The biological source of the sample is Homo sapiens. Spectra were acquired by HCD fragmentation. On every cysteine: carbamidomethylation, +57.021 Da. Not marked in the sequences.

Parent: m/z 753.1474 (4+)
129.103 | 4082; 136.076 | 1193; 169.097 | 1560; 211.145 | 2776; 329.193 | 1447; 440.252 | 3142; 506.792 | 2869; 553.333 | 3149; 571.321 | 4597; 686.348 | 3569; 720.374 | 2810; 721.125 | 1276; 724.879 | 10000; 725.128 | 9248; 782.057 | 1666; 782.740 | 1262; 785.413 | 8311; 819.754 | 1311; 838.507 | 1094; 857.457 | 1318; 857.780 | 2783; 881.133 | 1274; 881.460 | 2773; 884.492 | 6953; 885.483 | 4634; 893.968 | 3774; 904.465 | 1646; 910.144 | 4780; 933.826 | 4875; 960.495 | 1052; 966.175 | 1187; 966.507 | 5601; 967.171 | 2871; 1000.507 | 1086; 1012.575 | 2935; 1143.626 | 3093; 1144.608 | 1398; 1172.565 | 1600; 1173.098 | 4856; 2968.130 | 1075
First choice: LPASALLGEENKGFYYIMKELPQERL
Conf.: 0.90
Mods: none
Formula: C138H217N33O40S
Calculated monoisotopic mass: 3008.5681 Da
Precursor mass error: -2.5 ppm
Bonds covered: 11 of 25
Protein: Long-chain specific acyl-CoA dehydrogenase, mitochondrial (ACADL, P28330)
Position in protein: 268-293
Precursor neutral mass: 3008.560 Da
Stretches of unproven order: G8-K12, G13-I17, E20-L26
Peaks accounted for: 136.08 (imm. Y), 211.15 (b2), 440.25 (b5), 506.79 (y8^2), 553.33 (b6), 724.88 (y25^4), 725.13 (y25^4+i), 782.06 (y19^3), 819.75 (y20^3), 857.46 (y21^3), 881.13 (y22^3), 881.46 (y22^3+i), 884.49 (y7), 893.97 (y14^2), 910.14 (y23^3), 933.83 (y24^3), 966.18 (y25^3), 1012.58 (y8), 1143.63 (y9), 1172.57 (y19^2)